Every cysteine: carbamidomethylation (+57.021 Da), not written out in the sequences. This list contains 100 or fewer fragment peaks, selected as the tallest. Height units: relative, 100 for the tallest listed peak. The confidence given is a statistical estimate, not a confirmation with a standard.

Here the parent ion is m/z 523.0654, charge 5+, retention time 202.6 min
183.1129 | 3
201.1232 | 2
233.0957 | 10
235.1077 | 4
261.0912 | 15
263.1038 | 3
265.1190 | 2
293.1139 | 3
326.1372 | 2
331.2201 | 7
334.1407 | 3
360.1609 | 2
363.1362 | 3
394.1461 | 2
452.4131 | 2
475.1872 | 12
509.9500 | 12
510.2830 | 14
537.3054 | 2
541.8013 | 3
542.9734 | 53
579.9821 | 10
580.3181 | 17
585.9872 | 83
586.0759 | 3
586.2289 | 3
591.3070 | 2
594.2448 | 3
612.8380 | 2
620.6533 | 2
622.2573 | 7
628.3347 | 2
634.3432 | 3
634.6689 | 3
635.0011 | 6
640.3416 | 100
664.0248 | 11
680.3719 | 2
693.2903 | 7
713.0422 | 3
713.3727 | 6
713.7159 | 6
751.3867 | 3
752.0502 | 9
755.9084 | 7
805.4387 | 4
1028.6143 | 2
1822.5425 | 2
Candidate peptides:
1. MEVDFAYEVFRAALIQHMERR - 0.99
Mods: none
Elemental formula: C116H179N33O32S2
Precursor mass error: +2.7 ppm
Organism: Mus musculus
Neutral mass: 2610.291 Da
Stretches of unproven order: M1-E2, F10-R11, L14-H17, M18-E19
Fragment annotation:
- y2, 331.2201
- y4, 591.3070
- y8++, 541.8013
- y10++, 612.8380
- y12+++, 509.9500
- y13+++, 542.9734
- y14+++, 585.9872
- y15+++, 640.3416
- y16+++, 664.0248
- y17+++, 713.0422
- y18+++, 751.3867
- b2, 261.0912
- b3, 360.1609
- b4, 475.1872
- b5, 622.2573
- b6, 693.2903
- y12-NH3++, 755.9084
- y13-NH3++, 805.4387
- a2, 233.0957
- int(AY), 235.1077
- int(DF), 263.1038
- int(YE-CO), 265.1190
- int(YE), 293.1139
- int(DFA), 334.1407
- y12+++ iso1, 510.2830
- y17+++ iso1, 713.3727

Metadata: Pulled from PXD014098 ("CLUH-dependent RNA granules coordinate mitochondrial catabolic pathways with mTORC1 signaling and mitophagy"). The biological material was derived from Mus musculus. Sample details: material: primary hepatocytes; genotype: liver-specific Cluh knockout. The enzyme used for digestion was trypsin. Fragment spectra were generated by HCD and measured on Q Exactive.